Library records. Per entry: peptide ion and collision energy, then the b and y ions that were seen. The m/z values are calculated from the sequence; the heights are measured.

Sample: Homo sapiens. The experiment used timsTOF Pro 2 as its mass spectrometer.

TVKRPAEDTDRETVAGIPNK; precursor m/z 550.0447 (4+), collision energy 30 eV
* mz: 261.1557 | I: 69 | label: y2
* mz: 358.2085 | I: 100 | label: y3
* mz: 471.2926 | I: 16 | label: y4
* mz: 485.3195 | I: 60 | label: b4
* mz: 528.3140 | I: 45 | label: y5
* mz: 557.2804 | I: 35 | label: b10 2+
* mz: 599.3511 | I: 43 | label: y6
* mz: 699.8522 | I: 35 | label: b12 2+
* mz: 750.3761 | I: 73 | label: b13 2+
* mz: 772.8812 | I: 30 | label: y14 2+
* mz: 856.9261 | I: 57 | label: y16 2+
* mz: 863.9396 | I: 93 | label: b16 2+
* mz: 897.4789 | I: 36 | label: b8
* mz: 1113.5535 | I: 7 | label: b10

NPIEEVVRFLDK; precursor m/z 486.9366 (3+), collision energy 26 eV
* mz: 438.7687 | I: 47 | label: y7 2+
* mz: 503.2900 | I: 37 | label: y8 2+
* mz: 567.8113 | I: 100 | label: y9 2+
* mz: 656.8484 | I: 43 | label: b11 2+
* mz: 682.3406 | I: 48 | label: b6
* mz: 876.5302 | I: 41 | label: y7
* mz: 1005.5728 | I: 8 | label: y8
* mz: 1134.6154 | I: 11 | label: y9

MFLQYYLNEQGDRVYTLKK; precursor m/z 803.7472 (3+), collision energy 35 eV
* mz: 194.6496 | I: 4 | label: y3 2+
* mz: 275.2078 | I: 21 | label: y2
* mz: 279.1162 | I: 38 | label: b2
* mz: 388.2918 | I: 64 | label: y3
* mz: 392.2002 | I: 75 | label: b3
* mz: 489.3395 | I: 27 | label: y4
* mz: 520.2588 | I: 33 | label: b4
* mz: 540.3140 | I: 9 | label: y9 2+
* mz: 604.3433 | I: 43 | label: y10 2+
* mz: 652.4028 | I: 47 | label: y5
* mz: 668.8646 | I: 39 | label: y11 2+
* mz: 683.3221 | I: 44 | label: b5
* mz: 725.8860 | I: 53 | label: y12 2+
* mz: 782.4281 | I: 54 | label: y13 2+
* mz: 846.3855 | I: 26 | label: b6
* mz: 863.9598 | I: 33 | label: y14 2+
* mz: 907.5724 | I: 32 | label: y7
* mz: 945.4915 | I: 100 | label: y15 2+
* mz: 959.4695 | I: 42 | label: b7
* mz: 1009.5208 | I: 54 | label: y16 2+
* mz: 1066.0627 | I: 61 | label: y17 2+
* mz: 1068.0170 | I: 46 | label: b17 2+
* mz: 1073.5125 | I: 14 | label: b8
* mz: 1139.5969 | I: 32 | label: y18 2+

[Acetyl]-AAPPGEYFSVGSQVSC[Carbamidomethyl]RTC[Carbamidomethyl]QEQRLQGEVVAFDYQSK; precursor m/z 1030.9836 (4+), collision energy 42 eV
* mz: 263.1370 | I: 68 | label: y4 2+
* mz: 565.2617 | I: 36 | label: b6
* mz: 640.2937 | I: 56 | label: y5
* mz: 858.3992 | I: 82 | label: y7
* mz: 957.4677 | I: 36 | label: y8
* mz: 1013.0054 | I: 100 | label: y17 2+
* mz: 1112.9911 | I: 86 | label: b20 2+
* mz: 1241.5417 | I: 40 | label: b22 2+

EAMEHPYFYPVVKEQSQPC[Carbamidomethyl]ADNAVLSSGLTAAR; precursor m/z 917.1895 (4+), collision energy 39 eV
* mz: 317.1932 | I: 66 | label: y3
* mz: 418.2408 | I: 79 | label: y4
* mz: 487.7851 | I: 100 | label: y10 2+
* mz: 531.3250 | I: 35 | label: y5
* mz: 588.3464 | I: 72 | label: y6
* mz: 598.2290 | I: 30 | label: b5
* mz: 675.3784 | I: 89 | label: y7
* mz: 682.8026 | I: 40 | label: b11 2+
* mz: 762.4105 | I: 91 | label: y8
* mz: 801.8989 | I: 50 | label: y16 2+
* mz: 858.3451 | I: 28 | label: b7
* mz: 865.9282 | I: 56 | label: y17 2+
* mz: 875.4945 | I: 53 | label: y9
* mz: 924.9349 | I: 38 | label: b15 2+
* mz: 968.4509 | I: 52 | label: b16 2+
* mz: 974.5629 | I: 54 | label: y10
* mz: 1032.4802 | I: 48 | label: b17 2+
* mz: 1045.6000 | I: 35 | label: y11
* mz: 1081.0066 | I: 50 | label: b18 2+
* mz: 1102.0422 | I: 5 | label: y21 2+
* mz: 1159.6429 | I: 29 | label: y12
* mz: 1161.0220 | I: 69 | label: b19 2+
* mz: 1168.4768 | I: 37 | label: b9
* mz: 1254.0540 | I: 51 | label: b21 2+
* mz: 1346.5940 | I: 70 | label: b23 2+
* mz: 1364.5980 | I: 12 | label: b11
* mz: 1396.1282 | I: 36 | label: b24 2+
* mz: 1452.6702 | I: 62 | label: b25 2+

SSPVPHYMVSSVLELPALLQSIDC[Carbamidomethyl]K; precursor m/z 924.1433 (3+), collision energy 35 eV
* mz: 422.1704 | I: 45 | label: y3
* mz: 432.2182 | I: 8 | label: y7 2+
* mz: 535.2545 | I: 31 | label: y4
* mz: 572.8052 | I: 100 | label: y10 2+
* mz: 586.7739 | I: 54 | label: b11 2+
* mz: 622.2865 | I: 35 | label: y5
* mz: 629.3472 | I: 47 | label: y11 2+
* mz: 636.3081 | I: 39 | label: b12 2+
* mz: 692.8501 | I: 52 | label: b13 2+
* mz: 693.8685 | I: 9 | label: y12 2+
* mz: 750.3451 | I: 35 | label: y6
* mz: 750.4105 | I: 39 | label: y13 2+
* mz: 757.3714 | I: 49 | label: b14 2+
* mz: 799.9448 | I: 9 | label: y14 2+
* mz: 813.9135 | I: 94 | label: b15 2+
* mz: 843.4608 | I: 30 | label: y15 2+
* mz: 862.4398 | I: 24 | label: b16 2+
* mz: 863.4291 | I: 32 | label: y7
* mz: 897.9584 | I: 50 | label: b17 2+
* mz: 899.4080 | I: 40 | label: b8
* mz: 954.5004 | I: 24 | label: b18 2+
* mz: 976.5132 | I: 26 | label: y8
* mz: 1011.0424 | I: 51 | label: b19 2+
* mz: 1047.5503 | I: 9 | label: y9
* mz: 1075.0718 | I: 57 | label: b20 2+
* mz: 1083.5629 | I: 22 | label: y19 2+
* mz: 1118.5878 | I: 37 | label: b21 2+
* mz: 1144.6030 | I: 83 | label: y10
* mz: 1172.5405 | I: 24 | label: b11
* mz: 1175.1298 | I: 31 | label: b22 2+
* mz: 1200.6188 | I: 41 | label: y21 2+
* mz: 1257.6871 | I: 8 | label: y11
* mz: 1271.6089 | I: 19 | label: b12
* mz: 1384.6930 | I: 16 | label: b13
* mz: 1386.7297 | I: 29 | label: y12
* mz: 1626.8196 | I: 20 | label: b15

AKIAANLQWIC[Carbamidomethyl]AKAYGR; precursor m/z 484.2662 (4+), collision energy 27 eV
* mz: 200.1394 | I: 15 | label: b2
* mz: 228.1525 | I: 23 | label: b5 2+
* mz: 313.2234 | I: 16 | label: b3
* mz: 384.2605 | I: 90 | label: b4
* mz: 455.2976 | I: 73 | label: b5
* mz: 466.2408 | I: 8 | label: y4
* mz: 569.3406 | I: 100 | label: b6
* mz: 594.3358 | I: 16 | label: y5
* mz: 670.8608 | I: 16 | label: b12 2+
* mz: 683.3585 | I: 45 | label: y11 2+
* mz: 740.3799 | I: 59 | label: y12 2+
* mz: 775.8984 | I: 35 | label: y13 2+
* mz: 811.4170 | I: 24 | label: y14 2+
* mz: 1365.7096 | I: 10 | label: y11

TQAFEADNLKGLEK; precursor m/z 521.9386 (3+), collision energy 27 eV
* mz: 230.1135 | I: 14 | label: b2
* mz: 276.1554 | I: 32 | label: y2
* mz: 301.1506 | I: 5 | label: b3
* mz: 401.2451 | I: 37 | label: y7 2+
* mz: 446.2609 | I: 28 | label: y4
* mz: 458.7585 | I: 19 | label: y8 2+
* mz: 494.2771 | I: 28 | label: y9 2+
* mz: 558.7984 | I: 43 | label: y10 2+
* mz: 574.3559 | I: 50 | label: y5
* mz: 632.3326 | I: 42 | label: y11 2+
* mz: 667.8512 | I: 100 | label: y12 2+
* mz: 687.4399 | I: 14 | label: y6
* mz: 709.3515 | I: 13 | label: b13 2+
* mz: 731.8804 | I: 22 | label: y13 2+
* mz: 801.4828 | I: 18 | label: y7
* mz: 916.5098 | I: 20 | label: y8
* mz: 987.5469 | I: 37 | label: y9
* mz: 1116.5895 | I: 19 | label: y10

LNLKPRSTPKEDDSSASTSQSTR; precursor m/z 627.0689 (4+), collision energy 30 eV
* mz: 340.1721 | I: 83 | label: y6 2+
* mz: 363.1987 | I: 63 | label: y3
* mz: 383.6881 | I: 76 | label: y7 2+
* mz: 491.2572 | I: 52 | label: y4
* mz: 568.3510 | I: 54 | label: b10 2+
* mz: 578.2892 | I: 68 | label: y5
* mz: 679.3369 | I: 27 | label: y6
* mz: 690.3857 | I: 77 | label: b12 2+
* mz: 747.8992 | I: 100 | label: b13 2+
* mz: 766.3690 | I: 82 | label: y7
* mz: 791.4152 | I: 51 | label: b14 2+
* mz: 809.4992 | I: 49 | label: b7
* mz: 834.9312 | I: 69 | label: b15 2+
* mz: 837.4061 | I: 68 | label: y8
* mz: 870.4498 | I: 49 | label: b16 2+
* mz: 910.5469 | I: 11 | label: b8
* mz: 913.9658 | I: 73 | label: b17 2+
* mz: 1011.4702 | I: 41 | label: y10
* mz: 1126.4971 | I: 85 | label: y11

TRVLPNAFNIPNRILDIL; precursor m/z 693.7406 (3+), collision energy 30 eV
* mz: 235.6579 | I: 27 | label: b4 2+
* mz: 258.1561 | I: 16 | label: b2
* mz: 376.7243 | I: 48 | label: b7 2+
* mz: 428.7662 | I: 31 | label: y7 2+
* mz: 450.2585 | I: 31 | label: b8 2+
* mz: 470.3085 | I: 15 | label: b4
* mz: 477.2926 | I: 28 | label: y8 2+
* mz: 507.2800 | I: 40 | label: b9 2+
* mz: 563.8220 | I: 64 | label: b10 2+
* mz: 567.3613 | I: 21 | label: b5
* mz: 586.3810 | I: 38 | label: y5
* mz: 612.3484 | I: 41 | label: b11 2+
* mz: 681.4042 | I: 26 | label: b6
* mz: 699.9088 | I: 14 | label: y12 2+
* mz: 752.4413 | I: 15 | label: b7
* mz: 756.9303 | I: 33 | label: y13 2+
* mz: 803.9625 | I: 30 | label: b14 2+
* mz: 805.4567 | I: 27 | label: y14 2+
* mz: 856.5251 | I: 15 | label: y7
* mz: 860.5045 | I: 30 | label: b15 2+
* mz: 861.9987 | I: 23 | label: y15 2+
* mz: 899.5098 | I: 19 | label: b8
* mz: 918.0179 | I: 100 | label: b16 2+
* mz: 953.5778 | I: 32 | label: y8
* mz: 974.5600 | I: 35 | label: b17 2+
* mz: 1013.5527 | I: 28 | label: b9
* mz: 1066.6619 | I: 13 | label: y9
* mz: 1126.6367 | I: 31 | label: b10
* mz: 1180.7048 | I: 11 | label: y10
* mz: 1327.7732 | I: 19 | label: y11

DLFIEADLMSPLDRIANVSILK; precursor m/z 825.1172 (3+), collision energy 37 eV
* mz: 376.1867 | I: 100 | label: b3
* mz: 489.2708 | I: 54 | label: b4
* mz: 618.3134 | I: 31 | label: b5
* mz: 669.9088 | I: 55 | label: y12 2+
* mz: 689.3505 | I: 40 | label: b6
* mz: 713.4248 | I: 44 | label: y13 2+
* mz: 744.4614 | I: 40 | label: y7
* mz: 778.9451 | I: 11 | label: y14 2+
* mz: 804.3774 | I: 39 | label: b7
* mz: 835.4871 | I: 56 | label: y15 2+
* mz: 865.4451 | I: 15 | label: b15 2+
* mz: 893.0005 | I: 47 | label: y16 2+
* mz: 917.4615 | I: 37 | label: b8
* mz: 928.5192 | I: 96 | label: y17 2+
* mz: 993.0404 | I: 99 | label: y18 2+
* mz: 1048.5020 | I: 25 | label: b9
* mz: 1049.5825 | I: 62 | label: y19 2+
* mz: 1123.1167 | I: 78 | label: y20 2+